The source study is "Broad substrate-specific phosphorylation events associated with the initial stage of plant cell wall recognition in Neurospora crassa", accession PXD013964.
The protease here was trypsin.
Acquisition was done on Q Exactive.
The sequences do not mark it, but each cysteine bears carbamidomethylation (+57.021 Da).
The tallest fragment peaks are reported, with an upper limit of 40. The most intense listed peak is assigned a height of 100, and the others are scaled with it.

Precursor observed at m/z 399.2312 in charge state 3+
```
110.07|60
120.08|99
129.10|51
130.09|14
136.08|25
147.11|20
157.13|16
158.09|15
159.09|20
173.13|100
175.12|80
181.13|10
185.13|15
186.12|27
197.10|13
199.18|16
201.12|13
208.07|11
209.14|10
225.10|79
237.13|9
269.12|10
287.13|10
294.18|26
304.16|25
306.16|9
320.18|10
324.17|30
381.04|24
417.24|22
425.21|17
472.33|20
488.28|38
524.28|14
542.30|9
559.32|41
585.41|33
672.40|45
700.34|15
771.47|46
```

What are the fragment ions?
y1 +R: 175.12
y2 +E: 304.16
y3 +I: 417.24
y4 +A: 488.28
y5 +A: 559.32
y6 +L: 672.40
y7 +V: 771.47
b2 +SL: 201.12
b4 +SH: 425.21
b5 +V: 524.28
y1-NH3: 158.09
y2-NH3: 287.13
y5-NH3: 542.30
a2: 173.13
internal LA-CO: 157.13
internal LA: 185.13
internal SH-CO: 197.10
internal HV-CO: 209.14
internal SH: 225.10
internal HV: 237.13
internal SHV-H2O: 306.16
internal SHV: 324.17
Imm-H: 110.07

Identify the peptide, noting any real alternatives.
SLSHVLAAIER
Confidence in the match: 0.99
Also possible: -

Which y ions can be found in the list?
y1, y2, y3, y4, y5, y6 and y7.

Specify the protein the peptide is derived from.
Cap binding protein (NCU04187, Q1K7E2), residues 599 to 609.

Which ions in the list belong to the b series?
b2, b4 and b5.